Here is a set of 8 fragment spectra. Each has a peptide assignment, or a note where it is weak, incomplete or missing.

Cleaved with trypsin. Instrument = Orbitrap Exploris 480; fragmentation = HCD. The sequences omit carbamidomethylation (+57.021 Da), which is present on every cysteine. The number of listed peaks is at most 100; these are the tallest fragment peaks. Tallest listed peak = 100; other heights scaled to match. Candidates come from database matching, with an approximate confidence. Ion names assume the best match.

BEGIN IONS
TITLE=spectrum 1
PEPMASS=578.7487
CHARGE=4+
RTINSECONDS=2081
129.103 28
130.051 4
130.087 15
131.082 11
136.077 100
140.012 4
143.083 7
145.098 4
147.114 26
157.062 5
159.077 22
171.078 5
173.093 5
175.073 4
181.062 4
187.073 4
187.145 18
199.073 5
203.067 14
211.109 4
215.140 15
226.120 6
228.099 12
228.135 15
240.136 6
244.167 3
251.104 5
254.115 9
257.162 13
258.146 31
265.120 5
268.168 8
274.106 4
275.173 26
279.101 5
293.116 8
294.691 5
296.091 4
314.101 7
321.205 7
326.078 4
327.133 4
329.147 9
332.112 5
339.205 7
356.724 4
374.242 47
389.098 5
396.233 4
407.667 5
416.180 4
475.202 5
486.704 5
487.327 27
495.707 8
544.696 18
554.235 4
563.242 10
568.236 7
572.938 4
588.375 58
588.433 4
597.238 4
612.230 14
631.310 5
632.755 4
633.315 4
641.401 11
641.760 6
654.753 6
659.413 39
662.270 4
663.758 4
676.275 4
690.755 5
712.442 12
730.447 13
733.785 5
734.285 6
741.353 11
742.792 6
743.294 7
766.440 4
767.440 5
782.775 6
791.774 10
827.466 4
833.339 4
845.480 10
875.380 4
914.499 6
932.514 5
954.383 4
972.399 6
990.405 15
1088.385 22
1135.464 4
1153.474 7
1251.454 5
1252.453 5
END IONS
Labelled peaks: 136.077 [immonium Y], 588.375 [y5], 374.242 [y3], 659.413 [y6], 258.146 [y2-NH3], 129.103 [y1-H2O], 487.327 [y4], 275.173 [y2], 147.114 [y1], 1088.385 [b10], 159.077 [b2], 544.696 [b10++], 187.145 [internal-TI-CO], 228.135 [internal-VQ], 990.405 [b10-H3PO4], 130.087 [y1-NH3], 215.140 [internal-TI], 203.067 [internal-SD], 257.162 [y2-H2O], 730.447 [y7], 228.099 [b3-H3PO4], 712.442 [y7-H2O], 131.082 [a2], 641.401 [y6-H2O], 845.480 [y8], 791.774 [b14++], 329.147 [b4-H3PO4], 293.116 [internal-YE], 495.707 [b10-H3PO4++], 1153.474 [b11-H3PO4], 143.083 [internal-AA], 321.205 [y6-H2O++], 743.294 [b14-H3PO4++ 13C], 314.101 [internal-ESD-H2O], 782.775 [b14-H2O++], 641.760 [b12-H3PO4++], 914.499 [y9-H2O], 742.792 [b14-H3PO4++], 251.104 [internal-DY-CO], 1252.453 [b11 13C], 932.514 [y9], 332.112 [internal-ESD], 631.310 [b7-H3PO4], 157.062 [internal-SS-H2O], 294.691 [y5++], 279.101 [internal-DY], 1251.454 [b11], 265.120 [internal-YE-CO], 690.755 [b12++], 173.093 [internal-AT], 274.106 [internal-SDA], 326.078 [b3], 187.073 [internal-DA], 175.073 [internal-SS], 356.724 [y7-H2O++], 827.466 [y8-H2O], 875.380 [b9-H3PO4], 416.180 [b5-H3PO4], 145.098 [internal-AT-CO], 244.167 [y4++]
Ranking: {"TGS(ph)TSSKEDDYESDAATIVQK": "70%", "TGSTSS(ph)KEDDYESDAATIVQK": "10%", "TGSTS(ph)SKEDDYESDAATIVQK": "10%", "TGST(ph)SSKEDDYESDAATIVQK": "5%"}
The peaks do not settle the modification site.
Measured neutral mass: 2310.966 Da

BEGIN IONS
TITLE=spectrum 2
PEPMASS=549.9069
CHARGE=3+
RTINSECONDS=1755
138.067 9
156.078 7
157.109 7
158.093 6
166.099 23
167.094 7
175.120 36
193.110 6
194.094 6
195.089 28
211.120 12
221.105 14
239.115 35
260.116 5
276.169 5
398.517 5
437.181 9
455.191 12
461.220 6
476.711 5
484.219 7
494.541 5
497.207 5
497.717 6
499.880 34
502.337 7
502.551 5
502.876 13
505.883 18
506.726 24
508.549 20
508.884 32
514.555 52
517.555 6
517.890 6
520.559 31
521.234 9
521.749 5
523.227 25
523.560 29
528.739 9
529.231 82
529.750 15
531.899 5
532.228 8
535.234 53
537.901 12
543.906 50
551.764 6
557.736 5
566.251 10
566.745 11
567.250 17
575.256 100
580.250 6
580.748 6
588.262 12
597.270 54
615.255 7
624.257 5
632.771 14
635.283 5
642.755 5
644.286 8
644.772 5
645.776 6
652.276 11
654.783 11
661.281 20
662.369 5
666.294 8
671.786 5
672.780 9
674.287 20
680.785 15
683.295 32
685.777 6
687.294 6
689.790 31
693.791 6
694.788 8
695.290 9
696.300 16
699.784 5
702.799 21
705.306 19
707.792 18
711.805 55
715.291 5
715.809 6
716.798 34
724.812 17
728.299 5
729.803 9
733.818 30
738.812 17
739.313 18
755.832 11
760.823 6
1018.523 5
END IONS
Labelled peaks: no assignments
Ranking: unassigned
Measured neutral mass: 1646.699 Da

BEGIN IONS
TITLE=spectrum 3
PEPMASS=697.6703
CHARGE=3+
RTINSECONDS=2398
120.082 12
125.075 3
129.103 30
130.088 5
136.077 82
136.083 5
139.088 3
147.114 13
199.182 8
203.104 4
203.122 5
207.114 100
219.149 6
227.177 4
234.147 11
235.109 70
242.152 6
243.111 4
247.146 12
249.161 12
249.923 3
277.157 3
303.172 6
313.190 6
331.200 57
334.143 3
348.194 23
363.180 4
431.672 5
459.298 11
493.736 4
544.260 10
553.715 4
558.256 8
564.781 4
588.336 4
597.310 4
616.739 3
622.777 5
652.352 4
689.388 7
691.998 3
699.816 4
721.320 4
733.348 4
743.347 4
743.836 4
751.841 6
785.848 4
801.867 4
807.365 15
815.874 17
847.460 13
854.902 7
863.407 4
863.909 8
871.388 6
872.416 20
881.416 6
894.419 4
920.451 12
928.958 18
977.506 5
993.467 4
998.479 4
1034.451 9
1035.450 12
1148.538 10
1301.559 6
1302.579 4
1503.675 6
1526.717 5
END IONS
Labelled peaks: 207.114 [a2], 136.077 [immonium Y], 235.109 [b2], 331.200 [y3], 129.103 [y1-H2O], 348.194 [b3], 872.416 [y15++], 928.958 [y16++], 815.874 [y14++], 807.365 [y14-NH3++], 847.460 [y8], 147.114 [y1], 920.451 [y16-NH3++], 249.161 [internal-YL-CO], 120.082 [immonium F], 459.298 [y4], 234.147 [y2], 863.909 [y15-NH3++], 199.182 [internal-LL-CO], 689.388 [y6], 242.152 [internal-LQ], 751.841 [y13++], 313.190 [y3-H2O], 1503.675 [b13], 130.088 [y1-NH3], 588.336 [y5], 863.407 [y15-H2O++], 243.111 [internal-QN], 203.104 [internal-TT], 998.479 [y9], 227.177 [internal-LL], 691.998 [parent-NH3+++], 277.157 [internal-YL]
Ranking: {"AYLLQNFNEEGTTEKPSK and a sodium ion in place of a proton (+21.982 Da), position not fixed by the fragments": "90%"}
Measured neutral mass: 2089.989 Da

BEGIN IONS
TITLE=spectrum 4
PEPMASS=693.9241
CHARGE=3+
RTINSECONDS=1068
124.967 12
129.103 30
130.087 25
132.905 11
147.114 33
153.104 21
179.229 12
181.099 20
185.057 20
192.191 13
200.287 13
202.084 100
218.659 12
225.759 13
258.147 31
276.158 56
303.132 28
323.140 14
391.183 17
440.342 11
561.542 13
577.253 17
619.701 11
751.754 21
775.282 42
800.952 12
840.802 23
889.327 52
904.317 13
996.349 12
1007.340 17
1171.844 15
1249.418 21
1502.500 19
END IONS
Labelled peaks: 202.084 [b2], 276.158 [y2], 889.327 [y16++], 775.282 [y14++], 147.114 [y1], 258.147 [y2-H2O], 129.103 [y1-H2O], 303.132 [b3], 130.087 [y1-NH3], 840.802 [y15++], 1249.418 [y11], 185.057 [b2-NH3], 391.183 [y3], 577.253 [y5], 904.317 [y8]
Ranking: {"SNTPMGDKDDDD(-h2o)DDDADEK": "25%", "SNTPMGDKDDDDD(-h2o)DDADEK": "25%", "SNTPMGDKDDDDDD(-h2o)DADEK": "25%"}
The peaks do not settle the modification site.
Measured neutral mass: 2078.750 Da

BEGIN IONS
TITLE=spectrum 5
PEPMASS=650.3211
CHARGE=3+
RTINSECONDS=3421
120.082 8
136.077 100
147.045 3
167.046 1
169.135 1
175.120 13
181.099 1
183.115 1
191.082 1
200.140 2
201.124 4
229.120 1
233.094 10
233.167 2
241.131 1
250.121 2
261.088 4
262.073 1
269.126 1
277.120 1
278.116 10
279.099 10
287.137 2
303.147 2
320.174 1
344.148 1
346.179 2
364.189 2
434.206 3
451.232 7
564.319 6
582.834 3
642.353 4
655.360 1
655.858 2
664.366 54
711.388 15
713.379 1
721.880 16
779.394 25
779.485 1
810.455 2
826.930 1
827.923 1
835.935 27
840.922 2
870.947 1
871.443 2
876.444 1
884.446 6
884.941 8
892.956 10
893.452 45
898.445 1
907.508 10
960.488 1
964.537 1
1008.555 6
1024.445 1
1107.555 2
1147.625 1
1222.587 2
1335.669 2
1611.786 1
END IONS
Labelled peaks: 136.077 [immonium Y], 664.366 [y10++], 893.452 [y14++], 835.935 [y13++], 779.394 [y12++], 721.880 [y11++], 711.388 [y5], 175.120 [y1], 279.099 [b2], 907.508 [y7], 884.941 [y14-NH3++], 120.082 [immonium F], 451.232 [y3], 884.446 [y14-H2O++], 564.319 [y4], 1008.555 [y8], 201.124 [internal-N(deam)L-CO], 261.088 [b2-H2O], 434.206 [y3-NH3], 582.834 [y9++], 655.858 [y10-NH3++], 287.137 [y2-NH3], 810.455 [y6], 364.189 [a3], 262.073 [b2-NH3], 1147.625 [y9-NH3], 229.120 [internal-N(deam)L], 320.174 [internal-YR], 344.148 [internal-N(deam)LD], 1024.445 [b8-H2O], 277.120 [internal-FE], 826.930 [y13-H2O++], 655.360 [y10-H2O++]
Ranking: {"YN(deam)LDDYRTPVFIFER": "95%"}
Elemental formula: C91H129N21O27 | Matched intensity: 84% | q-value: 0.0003 | Measured neutral mass: 1947.941 Da

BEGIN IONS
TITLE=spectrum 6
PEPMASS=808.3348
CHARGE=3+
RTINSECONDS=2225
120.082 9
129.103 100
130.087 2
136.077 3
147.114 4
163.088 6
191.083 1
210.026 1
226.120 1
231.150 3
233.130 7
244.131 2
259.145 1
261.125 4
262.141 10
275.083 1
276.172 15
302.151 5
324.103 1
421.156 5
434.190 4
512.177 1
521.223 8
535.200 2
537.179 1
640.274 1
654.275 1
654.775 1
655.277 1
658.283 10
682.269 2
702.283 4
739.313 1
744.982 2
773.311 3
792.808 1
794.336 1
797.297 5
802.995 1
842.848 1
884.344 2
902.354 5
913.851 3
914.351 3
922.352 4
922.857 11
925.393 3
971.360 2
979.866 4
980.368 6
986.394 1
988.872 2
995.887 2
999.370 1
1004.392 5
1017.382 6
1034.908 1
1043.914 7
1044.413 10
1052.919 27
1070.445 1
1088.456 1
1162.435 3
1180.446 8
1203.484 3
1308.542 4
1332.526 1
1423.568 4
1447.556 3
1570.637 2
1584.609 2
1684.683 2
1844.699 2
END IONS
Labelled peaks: 129.103 [y1-H2O], 1052.919 [y17++], 922.857 [y15++], 1044.413 [y17-NH3++], 262.141 [y2], 658.283 [y6], 120.082 [immonium F], 1180.446 [y10], 521.223 [y5], 233.130 [internal-PY-CO], 1043.914 [y17-H2O++], 1017.382 [y9], 163.088 [a1], 302.151 [b2-NH3], 797.297 [internal-PYCNFD], 1004.392 [y16++], 421.156 [internal-PYC], 902.354 [y8], 261.125 [internal-PY], 702.283 [y17+++], 1308.542 [y11], 1423.568 [y12], 147.114 [y1], 434.190 [y4], 773.311 [y7], 914.351 [y15-NH3++], 136.077 [immonium Y], 1162.435 [y10-H2O], 913.851 [y15-H2O++], 744.982 [y18+++], 535.200 [internal-PYCN], 130.087 [y1-NH3], 682.269 [internal-PYCNF], 995.887 [y16-NH3++], 1844.699 [y15], 1570.637 [y13], 1684.683 [y14], 244.131 [y2-H2O], 884.344 [y8-H2O], 640.274 [y6-H2O], 655.277 [y11++ 13C], 654.775 [y11++], 999.370 [y9-H2O], 537.179 [internal-CNFD], 275.083 [internal-CN], 842.848 [y14++], 191.083 [b1], 324.103 [internal-YC]
Ranking: {"(carb)-FKPYCNFDKYDEDHSGDDK": "85%"}
Elemental formula: C105H143N27O38S | Matched intensity: 83% | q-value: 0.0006 | Measured neutral mass: 2421.983 Da

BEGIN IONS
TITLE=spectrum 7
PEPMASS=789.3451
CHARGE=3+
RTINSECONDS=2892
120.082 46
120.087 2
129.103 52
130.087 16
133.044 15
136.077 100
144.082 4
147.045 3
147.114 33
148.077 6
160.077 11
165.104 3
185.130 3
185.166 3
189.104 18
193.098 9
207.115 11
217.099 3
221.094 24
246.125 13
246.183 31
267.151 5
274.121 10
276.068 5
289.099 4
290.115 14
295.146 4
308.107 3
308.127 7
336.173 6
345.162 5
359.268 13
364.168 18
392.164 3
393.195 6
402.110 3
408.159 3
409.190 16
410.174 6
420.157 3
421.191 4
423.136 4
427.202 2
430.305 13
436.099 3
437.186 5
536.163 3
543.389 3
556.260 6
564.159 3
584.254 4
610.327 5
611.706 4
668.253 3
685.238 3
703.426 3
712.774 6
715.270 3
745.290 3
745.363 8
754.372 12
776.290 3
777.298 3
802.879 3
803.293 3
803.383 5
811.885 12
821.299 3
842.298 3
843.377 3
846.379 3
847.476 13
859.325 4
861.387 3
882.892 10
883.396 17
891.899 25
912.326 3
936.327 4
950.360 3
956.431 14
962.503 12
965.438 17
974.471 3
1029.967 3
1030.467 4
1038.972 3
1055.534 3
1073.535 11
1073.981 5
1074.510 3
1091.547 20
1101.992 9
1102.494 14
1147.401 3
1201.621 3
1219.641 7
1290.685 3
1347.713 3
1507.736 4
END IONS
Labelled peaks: 136.077 [immonium Y], 129.103 [y1-H2O], 120.082 [immonium F], 147.114 [y1], 246.183 [y2], 221.094 [b2], 1091.547 [y10], 883.396 [y16++ 13C], 130.087 [y1-NH3], 133.044 [immonium C(cam)], 290.115 [b3-H2O], 1102.494 [y20++ 13C], 956.431 [y17++], 359.268 [y3], 847.476 [y8], 430.305 [y4], 962.503 [y9], 754.372 [y14++], 1073.535 [y10-H2O], 882.892 [y16++], 193.098 [a2], 1101.992 [y20++], 745.363 [y14-H2O++], 308.127 [b3], 1219.641 [y11], 437.186 [b4-H2O], 610.327 [y11++], 267.151 [internal-FF-CO], 803.383 [y15++ 13C], 345.162 [internal-CLA], 1030.467 [y18++ 13C], 289.099 [internal-CGA], 295.146 [internal-FF], 584.254 [b5-H2O], 1507.736 [y14], 1147.401 [b10], 543.389 [y5], 308.107 [internal-FC], 802.879 [y15++], 1347.713 [y13], 1029.967 [y18++], 912.326 [b16++], 1290.685 [y12], 703.426 [y6], 185.130 [internal-LA]
Ranking: {"YGSFFCD(-h2o)CGAKEDGSCLALVK": "60%", "YGS(-h2o)FFCDCGAKEDGSCLALVK": "20%"}
The peaks do not settle the modification site.
Measured neutral mass: 2365.013 Da

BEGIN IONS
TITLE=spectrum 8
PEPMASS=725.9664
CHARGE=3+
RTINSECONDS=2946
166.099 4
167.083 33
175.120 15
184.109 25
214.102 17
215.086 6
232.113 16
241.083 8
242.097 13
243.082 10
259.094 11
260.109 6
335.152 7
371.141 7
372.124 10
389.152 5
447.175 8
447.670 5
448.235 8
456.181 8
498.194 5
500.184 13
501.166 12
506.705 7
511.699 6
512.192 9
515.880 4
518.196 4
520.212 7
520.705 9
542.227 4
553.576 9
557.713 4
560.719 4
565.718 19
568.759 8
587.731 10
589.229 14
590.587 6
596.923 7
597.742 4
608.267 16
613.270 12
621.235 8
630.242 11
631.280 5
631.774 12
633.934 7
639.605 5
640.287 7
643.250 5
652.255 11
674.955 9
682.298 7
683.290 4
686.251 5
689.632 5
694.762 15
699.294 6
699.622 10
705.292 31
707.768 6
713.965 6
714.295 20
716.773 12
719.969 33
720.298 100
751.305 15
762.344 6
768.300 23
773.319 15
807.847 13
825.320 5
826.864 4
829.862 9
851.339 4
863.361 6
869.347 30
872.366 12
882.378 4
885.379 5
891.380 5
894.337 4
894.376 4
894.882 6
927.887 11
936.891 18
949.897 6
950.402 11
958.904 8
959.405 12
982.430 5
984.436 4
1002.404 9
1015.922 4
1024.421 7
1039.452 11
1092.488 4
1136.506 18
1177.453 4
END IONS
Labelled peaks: 720.298 [parent-NH3+++], 719.969 [parent-H2O+++], 869.347 [y6], 768.300 [y5], 1136.506 [y9], 232.113 [a2], 608.267 [y4], 175.120 [y1], 773.319 [y12++], 242.097 [b2-H2O], 500.184 [b4-H2O], 613.270 [b5-H2O], 959.405 [y15++ 13C], 716.773 [y11++], 501.166 [b4-NH3], 259.094 [internal-EE], 950.402 [y15-NH3++], 1039.452 [y8], 652.255 [y10++], 372.124 [b3-NH3], 243.082 [b2-NH3], 829.862 [y13++], 568.759 [y9++], 448.235 [y3], 958.904 [y15++], 241.083 [internal-EE-H2O], 1024.421 [y16++], 371.141 [b3-H2O], 335.152 [y2], 260.109 [b2], 894.882 [y14++ 13C], 949.897 [y15-H2O++], 707.768 [y11-H2O++], 982.430 [y7], 643.250 [y10-H2O++], 639.605 [y15+++], 631.280 [b5], 389.152 [b3], 885.379 [y14-H2O++], 894.376 [y14++], 1177.453 [b10-NH3], 851.339 [y6-H2O], 518.196 [b4], 1015.922 [y16-NH3++]
Ranking: {"QMEELIEEPGLTCCICR with a calcium ion in place of two protons (+37.947 Da); the site is not settled": "90%"}
Measured neutral mass: 2174.877 Da